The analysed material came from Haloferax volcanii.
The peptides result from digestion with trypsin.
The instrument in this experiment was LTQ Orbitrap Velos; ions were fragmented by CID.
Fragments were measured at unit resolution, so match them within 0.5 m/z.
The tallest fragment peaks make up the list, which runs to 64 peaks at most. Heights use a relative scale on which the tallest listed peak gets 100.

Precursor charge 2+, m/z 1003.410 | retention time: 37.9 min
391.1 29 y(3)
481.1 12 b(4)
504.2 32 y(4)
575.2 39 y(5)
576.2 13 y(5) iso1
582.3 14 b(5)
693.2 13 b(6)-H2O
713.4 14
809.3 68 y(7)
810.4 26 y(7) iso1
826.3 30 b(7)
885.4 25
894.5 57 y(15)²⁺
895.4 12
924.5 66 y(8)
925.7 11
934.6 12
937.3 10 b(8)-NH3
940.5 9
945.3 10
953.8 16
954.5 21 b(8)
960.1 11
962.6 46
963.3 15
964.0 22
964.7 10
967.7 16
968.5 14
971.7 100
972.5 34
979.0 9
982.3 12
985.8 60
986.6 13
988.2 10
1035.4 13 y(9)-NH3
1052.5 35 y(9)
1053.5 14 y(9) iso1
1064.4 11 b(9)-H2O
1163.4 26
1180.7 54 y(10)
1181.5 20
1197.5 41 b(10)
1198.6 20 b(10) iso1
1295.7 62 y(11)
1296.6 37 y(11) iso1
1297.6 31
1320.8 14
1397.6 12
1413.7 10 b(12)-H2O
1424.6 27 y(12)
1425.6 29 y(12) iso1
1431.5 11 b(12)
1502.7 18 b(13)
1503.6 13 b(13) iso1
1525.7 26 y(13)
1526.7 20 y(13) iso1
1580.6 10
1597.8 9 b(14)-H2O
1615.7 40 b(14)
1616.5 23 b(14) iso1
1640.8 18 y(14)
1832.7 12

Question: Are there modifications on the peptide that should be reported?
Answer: Yes. Reportable: oxidation on M2 and oxidation on M12.

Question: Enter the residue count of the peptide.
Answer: Number of residues: 17.

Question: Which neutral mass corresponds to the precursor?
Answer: Multiplying (m/z − 1.00728) by 2 gives a neutral mass of 2004.805 Da.

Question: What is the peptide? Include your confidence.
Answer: AM[Oxidation]FDTEDQQDSM[Oxidation]ALTDR
Estimated probability: 0.99

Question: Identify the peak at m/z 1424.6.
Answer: m/z 1424.6, ion y(12), the last 12 residues (EDQQDSMALTDR), charge 1+.